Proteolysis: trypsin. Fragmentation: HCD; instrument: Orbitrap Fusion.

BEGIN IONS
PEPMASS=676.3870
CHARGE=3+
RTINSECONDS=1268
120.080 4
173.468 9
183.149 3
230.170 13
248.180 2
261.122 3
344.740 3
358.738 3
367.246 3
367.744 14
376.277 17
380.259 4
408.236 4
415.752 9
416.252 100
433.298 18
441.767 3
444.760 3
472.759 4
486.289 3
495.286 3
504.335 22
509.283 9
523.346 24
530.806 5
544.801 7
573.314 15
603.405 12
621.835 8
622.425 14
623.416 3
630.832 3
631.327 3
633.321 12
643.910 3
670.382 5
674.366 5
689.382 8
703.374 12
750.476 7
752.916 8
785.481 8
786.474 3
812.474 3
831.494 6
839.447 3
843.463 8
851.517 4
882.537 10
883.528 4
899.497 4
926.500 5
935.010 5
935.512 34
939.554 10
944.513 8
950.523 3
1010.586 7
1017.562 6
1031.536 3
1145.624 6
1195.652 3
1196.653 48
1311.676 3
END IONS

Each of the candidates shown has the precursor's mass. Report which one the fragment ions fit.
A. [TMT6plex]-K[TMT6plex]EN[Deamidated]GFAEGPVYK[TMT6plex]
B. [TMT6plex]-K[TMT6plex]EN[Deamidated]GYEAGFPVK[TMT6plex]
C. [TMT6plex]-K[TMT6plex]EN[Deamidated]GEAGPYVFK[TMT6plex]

C, peptide [TMT6plex]-K[TMT6plex]EN[Deamidated]GEAGPYVFK[TMT6plex].

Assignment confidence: very strong
Identified fragments: 376.28 -> y1, 523.35 -> y2, 622.43 -> y3, 785.48 -> y4, 882.54 -> y5, 441.77 -> y5 2+, 939.55 -> y6, 1010.59 -> y7, 1196.65 -> y9, 1311.68 -> y10, 358.74 -> b2 2+, 831.49 -> b3, 416.25 -> b3 2+, 444.76 -> b4 2+, 1017.56 -> b5, 509.28 -> b5 2+, 544.80 -> b6 2+, 1145.62 -> b7, 573.31 -> b7 2+, 621.84 -> b8 2+, 703.37 -> b9 2+, 752.92 -> b10 2+, 670.38 -> precursor-H2O 3+, 261.12 -> int PY, 120.08 -> F immonium, 230.17 -> cleaved tag